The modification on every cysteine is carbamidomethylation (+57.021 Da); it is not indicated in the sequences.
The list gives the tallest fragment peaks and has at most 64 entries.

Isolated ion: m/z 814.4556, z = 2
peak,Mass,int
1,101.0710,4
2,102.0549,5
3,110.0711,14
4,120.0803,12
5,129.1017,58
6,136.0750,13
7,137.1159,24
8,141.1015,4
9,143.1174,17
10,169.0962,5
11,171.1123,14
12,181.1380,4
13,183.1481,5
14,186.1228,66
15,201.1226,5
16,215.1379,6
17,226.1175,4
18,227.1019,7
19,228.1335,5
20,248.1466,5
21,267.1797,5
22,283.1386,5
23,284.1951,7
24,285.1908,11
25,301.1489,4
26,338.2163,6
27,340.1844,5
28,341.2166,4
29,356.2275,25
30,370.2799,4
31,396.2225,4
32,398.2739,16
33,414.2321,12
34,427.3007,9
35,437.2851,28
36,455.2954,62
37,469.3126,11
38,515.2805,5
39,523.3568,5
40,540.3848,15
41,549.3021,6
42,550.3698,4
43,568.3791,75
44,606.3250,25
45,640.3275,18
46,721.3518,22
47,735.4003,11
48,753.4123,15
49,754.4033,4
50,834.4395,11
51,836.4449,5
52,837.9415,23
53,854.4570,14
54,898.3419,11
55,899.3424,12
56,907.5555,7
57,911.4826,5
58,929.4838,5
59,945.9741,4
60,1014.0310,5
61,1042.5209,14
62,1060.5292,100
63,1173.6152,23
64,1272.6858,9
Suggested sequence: AVGKVIPELN(deam)GKLTGM
Confidence: 0.99
Elemental formula: C72H126N18O22S
Monoisotopic mass: 1626.9015 Da
Intensity explained: 66%
Protein match: Glyceraldehyde-3-phosphate dehydrogenase (GAPDH, P04406)
Location: 216-231
Neutral mass: 1626.897 Da
Order taken from the database: A1-V2, P7-E8, K12-M16
Assigned peaks:
immonium E: 102.0549
a2: 143.1174
b2: 171.1123
internal-GK: 186.1228
internal-LT: 215.1379
internal-PE: 227.1019
b3: 228.1335
internal-VGK: 285.1908
internal-N(deam)GK: 301.1489
b4-H2O: 338.2163
internal-IPE: 340.1844
b4: 356.2275
internal-GKVI: 398.2739
internal-LN(deam)GK: 414.2321
a5: 427.3007
b5-H2O: 437.2851
b5: 455.2954
a6: 540.3848
y5: 549.3021
b6-H2O: 550.3698
b6: 568.3791
y6: 606.3250
internal-PELN(deam)GK: 640.3275
y7: 721.3518
y8: 834.4395
b9: 907.5555
y10-H2O: 1042.5209
y10: 1060.5292
y11: 1173.6152
y12: 1272.6858

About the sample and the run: Sample species: Homo sapiens. Sample conditions: material: cell lysate; method: SILAC, Q Exactive; silac pair: MCF-10A vs MCF-7. Fragmentation mode: HCD.